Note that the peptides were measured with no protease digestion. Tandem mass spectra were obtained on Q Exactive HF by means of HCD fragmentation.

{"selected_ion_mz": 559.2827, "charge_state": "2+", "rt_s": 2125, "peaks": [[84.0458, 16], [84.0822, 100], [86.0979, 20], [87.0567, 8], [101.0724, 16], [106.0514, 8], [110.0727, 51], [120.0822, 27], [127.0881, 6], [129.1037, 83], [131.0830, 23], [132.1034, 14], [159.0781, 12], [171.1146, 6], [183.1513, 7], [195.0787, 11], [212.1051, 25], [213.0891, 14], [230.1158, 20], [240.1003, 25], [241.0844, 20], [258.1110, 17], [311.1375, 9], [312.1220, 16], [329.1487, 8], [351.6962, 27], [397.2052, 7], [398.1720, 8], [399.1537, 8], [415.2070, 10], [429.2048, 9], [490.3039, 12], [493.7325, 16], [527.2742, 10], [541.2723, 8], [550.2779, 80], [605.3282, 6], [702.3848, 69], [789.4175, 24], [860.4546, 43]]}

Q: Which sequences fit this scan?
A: QEASPDRTTL
Confidence: 0.99

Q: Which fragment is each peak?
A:
132.1034  y1
490.3039  y4
605.3282  y5
702.3848  y6
351.6962  y6²⁺
789.4175  y7
860.4546  y8
258.1110  b2
329.1487  b3
493.7325  b9²⁺
240.1003  b2-H2O
241.0844  b2-NH3
311.1375  b3-H2O
312.1220  b3-NH3
398.1720  b4-H2O
399.1537  b4-NH3
101.0724  a1
230.1158  a2
550.2779  p-H2O²⁺
131.0830  int(AS-CO)
159.0781  int(AS)
213.0891  int(PD)
84.0458  imm(E-H2O)
86.0979  imm(L/I)

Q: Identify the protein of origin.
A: Rho guanine nucleotide exchange factor 10 (ARHGEF10, O15013), residues 547 to 556.

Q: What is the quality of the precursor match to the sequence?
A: Since the calculated m/z is 559.2778, the error works out to +8.7 ppm.

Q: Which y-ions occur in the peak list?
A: y1, y4, y5, y6, y7 and y8.